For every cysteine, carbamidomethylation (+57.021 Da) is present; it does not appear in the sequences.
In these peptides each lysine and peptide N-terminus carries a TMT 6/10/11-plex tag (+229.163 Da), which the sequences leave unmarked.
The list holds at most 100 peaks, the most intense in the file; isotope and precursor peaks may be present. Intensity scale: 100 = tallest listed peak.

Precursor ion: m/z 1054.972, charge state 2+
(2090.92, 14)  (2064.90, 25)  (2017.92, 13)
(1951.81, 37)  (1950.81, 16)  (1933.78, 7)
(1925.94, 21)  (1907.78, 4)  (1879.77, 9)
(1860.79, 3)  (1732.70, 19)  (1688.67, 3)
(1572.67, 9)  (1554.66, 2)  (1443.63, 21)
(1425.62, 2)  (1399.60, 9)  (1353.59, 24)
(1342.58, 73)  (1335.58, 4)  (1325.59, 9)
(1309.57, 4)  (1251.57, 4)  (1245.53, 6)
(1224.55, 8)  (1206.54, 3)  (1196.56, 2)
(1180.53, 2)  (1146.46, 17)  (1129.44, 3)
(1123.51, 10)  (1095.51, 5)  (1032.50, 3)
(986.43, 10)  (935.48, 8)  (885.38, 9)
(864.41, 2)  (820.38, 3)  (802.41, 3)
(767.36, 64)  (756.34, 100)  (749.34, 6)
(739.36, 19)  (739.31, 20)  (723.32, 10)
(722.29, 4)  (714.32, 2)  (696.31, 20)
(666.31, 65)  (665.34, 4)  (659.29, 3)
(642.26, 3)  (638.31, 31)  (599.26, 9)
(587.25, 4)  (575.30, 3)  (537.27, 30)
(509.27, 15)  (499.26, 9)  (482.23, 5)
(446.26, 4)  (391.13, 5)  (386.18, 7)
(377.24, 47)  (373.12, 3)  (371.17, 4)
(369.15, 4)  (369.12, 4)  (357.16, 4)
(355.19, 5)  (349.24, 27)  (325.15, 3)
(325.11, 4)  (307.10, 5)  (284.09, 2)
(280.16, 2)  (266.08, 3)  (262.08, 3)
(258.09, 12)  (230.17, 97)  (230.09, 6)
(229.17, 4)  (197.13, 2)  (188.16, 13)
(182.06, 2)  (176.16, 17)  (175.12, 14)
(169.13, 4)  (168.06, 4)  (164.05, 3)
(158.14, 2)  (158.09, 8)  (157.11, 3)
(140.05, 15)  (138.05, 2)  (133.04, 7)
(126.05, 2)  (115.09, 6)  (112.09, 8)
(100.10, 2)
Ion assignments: 175.12 y1 | 386.18 y4 | 499.26 y5 | 659.29 y6 | 756.34 y7 | 885.38 y8 | 986.43 y9 | 1146.46 y10 | 1245.53 y11 | 1342.58 y12 | 1443.63 y13 | 1572.67 y14 | 1732.70 y15 | 377.24 b1 | 537.27 b2 | 666.31 b3 | 767.36 b4 | 864.41 b5 | 1123.51 b7 | 1224.55 b8 | 1353.59 b9 | 157.11 y1-H2O | 158.09 y1-NH3 | 369.15 y4-NH3 | 482.23 y5-NH3 | 642.26 y6-NH3 | 739.31 y7-NH3 | 1129.44 y10-NH3 | 1425.62 y13-H2O | 1554.66 y14-H2O | 749.34 b4-H2O | 1206.54 b8-H2O | 1335.58 b9-H2O | 349.24 a1 | 509.27 a2 | 638.31 a3 | 739.36 a4 | 1095.51 a7 | 1196.56 a8 | 1325.59 a9 | 169.13 int. PV-CO | 197.13 int. PV | 230.09 int. PC-CO | 258.09 int. PC | 262.08 int. CT | 325.15 int. LN(-nh3)GG | 357.16 int. PVC | 371.17 int. PCL | 373.12 int. CET-H2O | 391.13 int. CET | 587.25 int. PVCTE | 112.09 R-NH3 immonium | 133.04 C(cam) immonium | 230.17 tag ion
Peptide matches: {"FCETPVCTEPCLN(-nh3)GGR": "fair, 70%"}
Neutral mass: 2107.929 Da

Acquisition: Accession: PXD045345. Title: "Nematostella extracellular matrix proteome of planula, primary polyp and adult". Species sampled: Nematostella vectensis. Recorded for this sample: material: decellularized mesoglea (extracellular matrix). Digestion protease: trypsin. Data were collected on Q Exactive.